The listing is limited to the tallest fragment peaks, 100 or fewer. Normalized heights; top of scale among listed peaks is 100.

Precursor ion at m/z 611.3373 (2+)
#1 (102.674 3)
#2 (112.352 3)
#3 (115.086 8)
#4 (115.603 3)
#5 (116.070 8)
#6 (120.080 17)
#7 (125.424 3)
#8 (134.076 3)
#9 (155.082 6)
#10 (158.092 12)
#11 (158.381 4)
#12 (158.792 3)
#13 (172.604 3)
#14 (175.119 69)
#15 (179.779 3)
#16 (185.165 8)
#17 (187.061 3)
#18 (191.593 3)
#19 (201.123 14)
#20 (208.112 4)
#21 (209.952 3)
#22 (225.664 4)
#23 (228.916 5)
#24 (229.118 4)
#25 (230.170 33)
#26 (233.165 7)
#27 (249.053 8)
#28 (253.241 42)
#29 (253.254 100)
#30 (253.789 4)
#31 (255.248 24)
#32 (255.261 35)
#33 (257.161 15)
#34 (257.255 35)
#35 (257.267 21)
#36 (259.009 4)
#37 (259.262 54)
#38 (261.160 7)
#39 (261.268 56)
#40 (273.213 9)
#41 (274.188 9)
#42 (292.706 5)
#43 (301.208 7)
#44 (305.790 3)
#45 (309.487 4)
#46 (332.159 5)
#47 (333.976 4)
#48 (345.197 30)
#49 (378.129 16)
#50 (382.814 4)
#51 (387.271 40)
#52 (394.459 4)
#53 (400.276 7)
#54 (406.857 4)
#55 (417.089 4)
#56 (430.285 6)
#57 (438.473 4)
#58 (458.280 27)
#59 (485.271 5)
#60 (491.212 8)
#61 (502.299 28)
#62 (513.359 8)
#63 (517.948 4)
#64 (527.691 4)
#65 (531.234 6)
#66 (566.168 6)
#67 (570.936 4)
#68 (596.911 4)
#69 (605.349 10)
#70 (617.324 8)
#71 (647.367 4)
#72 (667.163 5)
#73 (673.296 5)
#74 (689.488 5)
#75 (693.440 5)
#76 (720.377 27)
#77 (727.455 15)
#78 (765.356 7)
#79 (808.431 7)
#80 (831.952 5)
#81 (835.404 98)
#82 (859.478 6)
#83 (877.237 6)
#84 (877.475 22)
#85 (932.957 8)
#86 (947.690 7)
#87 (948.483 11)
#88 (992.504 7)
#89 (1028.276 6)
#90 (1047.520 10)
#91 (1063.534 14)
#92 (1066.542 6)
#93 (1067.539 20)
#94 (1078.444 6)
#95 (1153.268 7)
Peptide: [TMT6plex]-DIFDDLVR [0.99]
Chemical formula: C52[13C]4H89N12[15N]O17 | Calculated monoisotopic mass: 1220.6604 Da | Error: -0.3 ppm | Explained intensity: 39% | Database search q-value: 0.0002 | Residues whose order the peaks leave open: none
Peak assignments: 120.080 = immonium F, 158.092 = y1-NH3, 175.119 = y1, 230.170 = intact tag, 257.161 = y2-NH3, 274.188 = y2, 345.197 = b1, 378.129 = internal FDD, 387.271 = y3, 430.285 = a2, 458.280 = b2, 485.271 = y4-NH3, 491.212 = internal IFDD, 502.299 = y4, 605.349 = b3, 617.324 = y5, 720.377 = b4, 835.404 = b5, 877.475 = y7, 948.483 = b6

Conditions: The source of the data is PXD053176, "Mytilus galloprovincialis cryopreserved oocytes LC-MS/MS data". The sample material stems from Mytilus galloprovincialis. Sample details: material: oocytes; multiplexed conditions: seawater control, DMSO 1.5 M, ethylene glycol 1.5 M, each cryoprotectant with flash freezing or monitored slow freezing; fraction: 3. Digestion of the proteins employed trypsin. MS used: LTQ Orbitrap Elite.